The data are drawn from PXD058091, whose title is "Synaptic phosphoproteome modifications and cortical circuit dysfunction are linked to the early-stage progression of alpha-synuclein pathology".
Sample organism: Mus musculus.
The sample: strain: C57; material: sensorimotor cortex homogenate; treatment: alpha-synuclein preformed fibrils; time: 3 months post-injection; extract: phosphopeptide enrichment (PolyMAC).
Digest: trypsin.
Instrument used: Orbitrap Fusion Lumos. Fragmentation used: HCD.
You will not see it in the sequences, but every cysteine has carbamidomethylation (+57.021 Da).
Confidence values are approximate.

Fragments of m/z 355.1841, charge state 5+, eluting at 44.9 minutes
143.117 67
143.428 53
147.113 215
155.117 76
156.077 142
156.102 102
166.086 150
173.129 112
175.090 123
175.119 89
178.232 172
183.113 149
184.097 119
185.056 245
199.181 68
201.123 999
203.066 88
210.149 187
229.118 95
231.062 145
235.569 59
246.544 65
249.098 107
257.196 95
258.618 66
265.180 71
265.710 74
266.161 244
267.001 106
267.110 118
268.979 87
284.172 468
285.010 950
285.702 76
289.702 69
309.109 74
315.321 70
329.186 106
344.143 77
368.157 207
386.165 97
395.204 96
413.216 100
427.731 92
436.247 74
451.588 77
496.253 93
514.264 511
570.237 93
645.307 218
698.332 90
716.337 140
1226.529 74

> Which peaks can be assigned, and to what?
201.123: a2; 514.264: y4; 284.172: y2; 266.161: y2-H2O; 645.307: y5; 147.113: y1; 368.157: TEH internal; 716.337: y6; 413.216: y3; 395.204: y3-H2O; 229.118: b2; 496.253: y4-H2O; 698.332: y6-H2O; 344.143: b3

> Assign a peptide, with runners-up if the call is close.
DLDDLKKEVAMTEHK
Confidence in the match: 0.99

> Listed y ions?
y1, y2, y3, y4, y5 and y6.

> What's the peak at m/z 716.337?
The peak at m/z 716.337 is assigned to y6, which represents the last 6 residues (AMTEHK), charge 1+.

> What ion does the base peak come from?
m/z 201.123: a2, the first 2 residues (DL), charge 1+, minus CO.

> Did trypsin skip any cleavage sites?
2, on the C-terminal side of K6 and K7.